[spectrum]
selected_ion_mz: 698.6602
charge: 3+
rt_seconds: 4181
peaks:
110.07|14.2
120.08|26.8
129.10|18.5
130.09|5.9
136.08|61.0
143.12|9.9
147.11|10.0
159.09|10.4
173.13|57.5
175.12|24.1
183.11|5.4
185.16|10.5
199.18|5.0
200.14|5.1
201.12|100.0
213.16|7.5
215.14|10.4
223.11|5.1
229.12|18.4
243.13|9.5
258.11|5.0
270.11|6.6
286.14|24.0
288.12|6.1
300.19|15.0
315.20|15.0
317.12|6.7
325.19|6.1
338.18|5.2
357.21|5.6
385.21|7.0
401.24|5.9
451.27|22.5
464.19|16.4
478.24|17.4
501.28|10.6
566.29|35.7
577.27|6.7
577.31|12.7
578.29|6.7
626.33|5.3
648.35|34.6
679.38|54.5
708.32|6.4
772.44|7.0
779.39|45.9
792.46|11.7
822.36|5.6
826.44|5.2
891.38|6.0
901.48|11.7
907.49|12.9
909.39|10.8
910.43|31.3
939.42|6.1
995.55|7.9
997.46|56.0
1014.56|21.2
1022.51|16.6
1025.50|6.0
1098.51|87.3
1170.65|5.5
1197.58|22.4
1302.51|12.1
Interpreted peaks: 175.12 y1; 338.18 y2; 451.27 y3; 566.29 y4; 679.38 y5; 792.46 y6; 907.49 y7; 1022.51 y8; 464.19 b3; 577.27 b4; 708.32 b5; 822.36 b6; 909.39 b7; 1302.51 b10; 891.38 b7-H2O; 110.07 immonium H; 136.08 immonium Y
Proposed sequence: YYHLMNSYDDILDLYR
Posterior probability: 0.99
Mass error: +1.1 ppm
Explained intensity: 28%
Bonds covered: 13 of 15
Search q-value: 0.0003
Protein match: Methyltransferase domain-containing protein (GQ588_08730, A0A857DJ16)
Protein positions: 189-204
Precursor neutral mass: 2092.959 Da
Residues whose order the peaks leave open: Y1-H3

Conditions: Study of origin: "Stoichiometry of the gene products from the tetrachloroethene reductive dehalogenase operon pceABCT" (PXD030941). The biological source of the sample is Dehalobacter restrictus. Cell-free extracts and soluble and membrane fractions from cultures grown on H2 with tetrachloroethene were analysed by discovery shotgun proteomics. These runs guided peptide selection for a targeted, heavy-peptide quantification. The sample was digested using trypsin. Run on Orbitrap Exploris 480, fragmented with HCD.